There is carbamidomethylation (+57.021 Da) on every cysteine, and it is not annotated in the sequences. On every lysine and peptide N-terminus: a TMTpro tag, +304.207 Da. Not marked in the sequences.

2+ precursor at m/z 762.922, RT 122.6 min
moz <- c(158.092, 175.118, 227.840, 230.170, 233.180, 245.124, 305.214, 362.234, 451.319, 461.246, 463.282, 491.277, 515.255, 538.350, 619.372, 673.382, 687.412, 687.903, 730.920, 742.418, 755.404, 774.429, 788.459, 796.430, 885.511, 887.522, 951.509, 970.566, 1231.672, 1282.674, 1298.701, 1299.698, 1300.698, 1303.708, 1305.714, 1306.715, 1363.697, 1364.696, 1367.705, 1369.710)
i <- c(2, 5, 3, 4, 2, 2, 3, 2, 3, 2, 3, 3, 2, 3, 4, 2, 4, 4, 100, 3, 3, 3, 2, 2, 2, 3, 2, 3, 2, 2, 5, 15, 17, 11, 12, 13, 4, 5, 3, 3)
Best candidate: GEM(+15.99)VTILAQSR (prob. 90%)
Bond coverage: 8 of 10
Observed mass: 1523.829 Da
Order not shown by the fragments: A8-S10
Interpreted peaks: {"precursor-CH4SO++": 730.92, "y1": 175.12, "y6": 687.41, "y8": 887.52, "a2": 463.28, "y9-CH4SO": 970.57, "intact tag": 305.21, "b2": 491.28, "b5-CH4SO": 774.43, "y7": 788.46, "y4": 461.25, "b4-CH4SO": 673.38, "y1-NH3": 158.09, "y2-NH3": 245.12, "b1": 362.23, "b6": 951.51}

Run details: The biological material was derived from Homo sapiens. Experimental condition: method: TMTpro 18-plex, Orbitrap HCD MS2. Cleaved with trypsin. The experiment used HCD for fragmentation.